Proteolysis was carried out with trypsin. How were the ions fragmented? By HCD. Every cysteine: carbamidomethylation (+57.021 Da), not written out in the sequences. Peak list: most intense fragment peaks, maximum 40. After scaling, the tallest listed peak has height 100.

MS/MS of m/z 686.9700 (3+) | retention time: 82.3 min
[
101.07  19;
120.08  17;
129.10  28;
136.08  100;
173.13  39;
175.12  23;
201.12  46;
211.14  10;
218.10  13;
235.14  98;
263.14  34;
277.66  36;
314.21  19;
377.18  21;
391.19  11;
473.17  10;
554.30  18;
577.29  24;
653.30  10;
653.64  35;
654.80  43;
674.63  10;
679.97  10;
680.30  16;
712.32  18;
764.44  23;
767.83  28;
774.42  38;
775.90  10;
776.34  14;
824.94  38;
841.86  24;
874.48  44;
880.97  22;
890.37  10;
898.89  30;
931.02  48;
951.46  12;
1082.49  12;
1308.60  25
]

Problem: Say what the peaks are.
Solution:
m/z 101.07: imm Q
m/z 136.08: imm Y
m/z 173.13: internal VT-CO
m/z 175.12: y1
m/z 201.12: internal VT
m/z 235.14: a2
m/z 263.14: b2
m/z 377.18: b3
m/z 391.19: y3
m/z 473.17: internal DPEM
m/z 577.29: y5
m/z 654.80: y11++
m/z 712.32: y12++
m/z 767.83: y13-NH3++
m/z 776.34: y13++
m/z 841.86: y14++
m/z 890.37: y15-NH3++
m/z 898.89: y15++
m/z 951.46: y8
m/z 1082.49: y9
m/z 1308.60: y11

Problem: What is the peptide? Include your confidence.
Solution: YVNMQDPEMDMKSVTDR
Certainty: 99%

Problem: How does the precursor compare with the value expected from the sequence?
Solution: We calculate m/z 686.9692, so the error is +1.2 ppm.